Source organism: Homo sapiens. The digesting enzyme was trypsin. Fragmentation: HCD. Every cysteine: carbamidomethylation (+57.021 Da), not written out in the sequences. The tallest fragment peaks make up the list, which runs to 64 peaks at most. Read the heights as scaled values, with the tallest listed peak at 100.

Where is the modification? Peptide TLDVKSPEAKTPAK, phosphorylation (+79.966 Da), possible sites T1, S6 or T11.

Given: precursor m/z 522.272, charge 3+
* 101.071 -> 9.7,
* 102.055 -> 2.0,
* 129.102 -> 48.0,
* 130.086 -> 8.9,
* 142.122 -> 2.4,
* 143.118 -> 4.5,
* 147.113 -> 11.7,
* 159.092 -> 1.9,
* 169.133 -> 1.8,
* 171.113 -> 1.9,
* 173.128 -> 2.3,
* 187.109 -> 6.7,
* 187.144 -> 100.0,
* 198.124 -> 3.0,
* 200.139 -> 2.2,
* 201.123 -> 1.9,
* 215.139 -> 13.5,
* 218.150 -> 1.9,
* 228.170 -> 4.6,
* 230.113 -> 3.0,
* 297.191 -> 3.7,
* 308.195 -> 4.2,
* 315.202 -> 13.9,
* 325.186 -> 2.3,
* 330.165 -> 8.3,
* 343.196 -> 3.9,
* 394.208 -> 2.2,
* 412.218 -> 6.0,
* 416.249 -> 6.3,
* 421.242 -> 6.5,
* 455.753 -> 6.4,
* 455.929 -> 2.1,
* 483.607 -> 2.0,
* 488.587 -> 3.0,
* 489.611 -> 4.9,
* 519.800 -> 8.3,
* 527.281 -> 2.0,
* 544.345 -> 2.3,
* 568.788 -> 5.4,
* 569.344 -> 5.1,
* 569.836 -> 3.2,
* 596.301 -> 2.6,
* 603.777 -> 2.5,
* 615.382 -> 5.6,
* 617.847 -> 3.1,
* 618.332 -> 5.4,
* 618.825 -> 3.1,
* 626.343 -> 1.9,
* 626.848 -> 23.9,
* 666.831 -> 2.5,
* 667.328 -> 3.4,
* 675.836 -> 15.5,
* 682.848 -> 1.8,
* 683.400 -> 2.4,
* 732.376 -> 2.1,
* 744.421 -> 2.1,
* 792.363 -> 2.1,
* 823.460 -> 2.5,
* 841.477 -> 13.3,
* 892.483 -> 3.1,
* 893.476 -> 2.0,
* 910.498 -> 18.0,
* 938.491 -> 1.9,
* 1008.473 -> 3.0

ion(s): b2 at 215.139, b3 at 330.165 and y12(2+) at 675.836 | fits: S6 | does not fit: T1. On the basis of y4 at 416.249, y8(2+) at 421.242 and y8 at 841.477, the site that fits is S6, not T11. The modification is on S6: TLDVKS(+79.97)PEAKTPAK.

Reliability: 0.99
Fragment matches:
187.14  a2
129.10  y1-H2O
626.85  y12-H3PO4(2+)
910.50  y9-H3PO4
675.84  y12(2+)
315.20  y3
215.14  b2
841.48  y8
147.11  y1
130.09  y1-NH3
519.80  y10-H3PO4(2+)
330.17  b3
421.24  y8(2+)
455.75  y9-H3PO4(2+)
416.25  y4
615.38  y6
568.79  y10(2+)
489.61  prec-H3PO4(3+)
228.17  int. VK
308.20  y6(2+)
343.20  int. DVK
297.19  y3-H2O
667.33  y12-NH3(2+)
488.59  y13(3+)
1008.47  y9
666.83  y12-H2O(2+)
823.46  y8-H2O
544.35  y5
200.14  y2-H2O
744.42  y7
732.38  y13(2+)
527.28  int. PEAKT
102.06  E immonium
201.12  y2-NH3
218.15  y2